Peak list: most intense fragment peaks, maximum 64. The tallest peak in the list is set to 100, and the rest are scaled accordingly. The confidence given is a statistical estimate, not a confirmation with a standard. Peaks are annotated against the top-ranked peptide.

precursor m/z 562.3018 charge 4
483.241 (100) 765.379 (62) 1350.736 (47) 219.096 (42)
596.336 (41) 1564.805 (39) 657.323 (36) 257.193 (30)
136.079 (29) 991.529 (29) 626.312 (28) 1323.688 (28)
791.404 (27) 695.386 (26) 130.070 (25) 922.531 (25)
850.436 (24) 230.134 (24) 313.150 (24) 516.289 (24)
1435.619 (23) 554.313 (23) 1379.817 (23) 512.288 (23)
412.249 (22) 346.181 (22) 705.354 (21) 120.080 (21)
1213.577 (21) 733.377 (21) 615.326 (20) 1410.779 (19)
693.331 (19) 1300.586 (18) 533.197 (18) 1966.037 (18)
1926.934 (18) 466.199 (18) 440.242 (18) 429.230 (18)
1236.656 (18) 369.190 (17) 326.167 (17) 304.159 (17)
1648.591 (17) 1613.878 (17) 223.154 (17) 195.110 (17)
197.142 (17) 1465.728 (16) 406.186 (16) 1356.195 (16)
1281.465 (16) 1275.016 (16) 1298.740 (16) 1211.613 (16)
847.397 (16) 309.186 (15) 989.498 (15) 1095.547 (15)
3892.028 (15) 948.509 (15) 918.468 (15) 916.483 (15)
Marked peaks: 346.181 = y3+, 483.241 = y4+, 596.336 = y5+, 695.386 = y6+, 922.531 = y8+, 512.288 = y9++, 1298.740 = y11+, 516.289 = y17++++, 1095.547 = b9+, 120.080 = immonium F
Sequence: SPHRMPLEFKTLNVLHNRG (confidence 0.90)
Elemental formula: C99H160N32O26S
Monoisotopic mass: 2245.1902 Da
Share of listed intensity explained: 21%
Backbone bonds with an ion: 9 of 18
Residues the ladder does not order: S1-P2, H3-E8, L12-N13, N17-G19

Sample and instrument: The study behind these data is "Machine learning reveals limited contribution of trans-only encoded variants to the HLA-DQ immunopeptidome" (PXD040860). The specimen is from Homo sapiens. Sample conditions: run type: fraction series; strain: IHW09052; material: HLA-homozygous B lymphoblastoid cells; medium: RPMI with 15% fetal bovine serum and sodium pyruvate; extract: HLA-DQ-bound peptides (SPVL3 antibody affinity eluate); fraction: RP-HPLC fraction 21. Prep note: protease digestion skipped. The mass spectrometer used for acquisition was TripleTOF 5600.